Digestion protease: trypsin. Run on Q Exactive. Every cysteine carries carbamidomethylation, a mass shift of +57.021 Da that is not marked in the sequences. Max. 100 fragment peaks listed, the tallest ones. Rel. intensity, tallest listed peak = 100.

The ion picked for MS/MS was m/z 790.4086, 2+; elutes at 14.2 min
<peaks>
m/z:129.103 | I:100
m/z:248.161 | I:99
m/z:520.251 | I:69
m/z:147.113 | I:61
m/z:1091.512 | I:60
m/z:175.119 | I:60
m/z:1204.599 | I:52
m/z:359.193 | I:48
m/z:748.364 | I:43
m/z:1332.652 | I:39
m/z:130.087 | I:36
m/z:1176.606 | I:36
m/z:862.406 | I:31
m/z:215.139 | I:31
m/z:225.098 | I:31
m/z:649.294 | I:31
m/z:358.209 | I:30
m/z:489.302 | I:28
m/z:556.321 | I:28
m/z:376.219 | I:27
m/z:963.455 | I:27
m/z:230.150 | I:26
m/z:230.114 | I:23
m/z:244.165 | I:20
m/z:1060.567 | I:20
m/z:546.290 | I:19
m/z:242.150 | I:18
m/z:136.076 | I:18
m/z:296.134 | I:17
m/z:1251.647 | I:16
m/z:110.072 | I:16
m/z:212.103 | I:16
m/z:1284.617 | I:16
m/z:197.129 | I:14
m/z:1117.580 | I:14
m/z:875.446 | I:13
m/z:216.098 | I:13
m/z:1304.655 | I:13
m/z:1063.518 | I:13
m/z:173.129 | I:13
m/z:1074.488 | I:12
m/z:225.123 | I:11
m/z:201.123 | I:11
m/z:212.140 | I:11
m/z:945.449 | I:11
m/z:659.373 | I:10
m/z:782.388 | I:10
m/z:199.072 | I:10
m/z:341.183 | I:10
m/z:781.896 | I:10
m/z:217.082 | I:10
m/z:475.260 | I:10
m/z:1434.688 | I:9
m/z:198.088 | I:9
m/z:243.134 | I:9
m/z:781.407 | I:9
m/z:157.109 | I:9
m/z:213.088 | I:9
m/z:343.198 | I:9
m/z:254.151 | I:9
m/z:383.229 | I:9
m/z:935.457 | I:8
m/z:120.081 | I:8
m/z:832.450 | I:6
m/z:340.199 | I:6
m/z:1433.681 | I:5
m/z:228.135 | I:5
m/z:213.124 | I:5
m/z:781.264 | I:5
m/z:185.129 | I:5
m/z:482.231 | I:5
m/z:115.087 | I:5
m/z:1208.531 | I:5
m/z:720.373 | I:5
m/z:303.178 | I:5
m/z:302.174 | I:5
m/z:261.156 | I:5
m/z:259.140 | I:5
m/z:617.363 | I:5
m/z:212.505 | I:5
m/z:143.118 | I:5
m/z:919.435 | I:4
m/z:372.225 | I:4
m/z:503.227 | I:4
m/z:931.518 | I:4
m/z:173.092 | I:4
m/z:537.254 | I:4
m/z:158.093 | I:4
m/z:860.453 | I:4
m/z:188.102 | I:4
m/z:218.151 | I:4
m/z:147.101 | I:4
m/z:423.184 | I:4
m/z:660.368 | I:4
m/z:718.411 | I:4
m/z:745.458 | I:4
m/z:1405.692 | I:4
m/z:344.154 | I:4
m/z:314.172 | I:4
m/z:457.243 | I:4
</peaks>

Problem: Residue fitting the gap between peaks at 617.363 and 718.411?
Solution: Here the gap is 101.048, a match for threonine (T) with its residue mass of 101.048.

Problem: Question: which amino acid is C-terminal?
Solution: Lysine, symbol K.

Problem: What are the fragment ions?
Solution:
Imm-F 120.081
y(1)-H2O 129.103
y(1)-NH3 130.087
y(1) 147.113
internal NT-CO 188.102
internal NT-H2O 198.088
internal TQ-H2O 212.103
internal NT 216.098
internal TQ 230.114
y(2)-H2O 230.150
internal QL 242.150
y(2) 248.161
internal TQL 343.198
y(3)-H2O 358.209
y(3)-NH3 359.193
y(3) 376.219
internal NTQL 457.243
b(8)^2 482.231
y(4) 489.302
b(4)-NH3 503.227
b(4) 520.251
b(9)-H2O^2 537.254
y(5) 617.363
b(5) 649.294
y(6) 718.411
a(6) 720.373
b(6) 748.364
precursor-H2O^2 781.407
precursor-NH3^2 781.896
y(7) 832.450
b(7) 862.406
y(8) 931.518
a(8) 935.457
b(8)-H2O 945.449
b(8) 963.455
y(9) 1060.567
a(9) 1063.518
b(9)-NH3 1074.488
b(9) 1091.512
a(10) 1176.606
b(10) 1204.599
y(11)-H2O 1304.655
b(11) 1332.652
y(12)-H2O 1405.692

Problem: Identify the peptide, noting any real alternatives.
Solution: RTFDEVNTQLQTK
Estimated confidence: 99%